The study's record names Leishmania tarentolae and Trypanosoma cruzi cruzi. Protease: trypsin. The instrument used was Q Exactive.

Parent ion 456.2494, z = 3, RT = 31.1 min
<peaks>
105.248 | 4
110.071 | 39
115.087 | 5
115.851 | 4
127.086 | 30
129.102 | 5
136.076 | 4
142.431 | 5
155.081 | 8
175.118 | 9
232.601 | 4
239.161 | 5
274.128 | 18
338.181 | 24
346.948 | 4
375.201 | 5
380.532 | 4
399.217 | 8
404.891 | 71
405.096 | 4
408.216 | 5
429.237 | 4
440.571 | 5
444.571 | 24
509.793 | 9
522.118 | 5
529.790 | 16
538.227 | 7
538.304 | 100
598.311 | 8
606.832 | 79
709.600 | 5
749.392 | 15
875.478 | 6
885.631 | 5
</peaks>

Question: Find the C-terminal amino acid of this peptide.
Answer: The residue is arginine (R).

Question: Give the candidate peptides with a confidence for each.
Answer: GPHGLRPGKEYR (99%)

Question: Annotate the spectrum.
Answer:
mz,ion
175.118,y1 +R
338.181,y2 +Y
749.392,y6
375.201,y6++
509.793,y8++ +LR
538.304,y9++ +G
606.832,y10++ +H
404.891,y10+++
155.081,b2 +GP
529.790,y9-NH3++
274.128,b3-H2O
127.086,a2
110.071,imm. H
136.076,imm. Y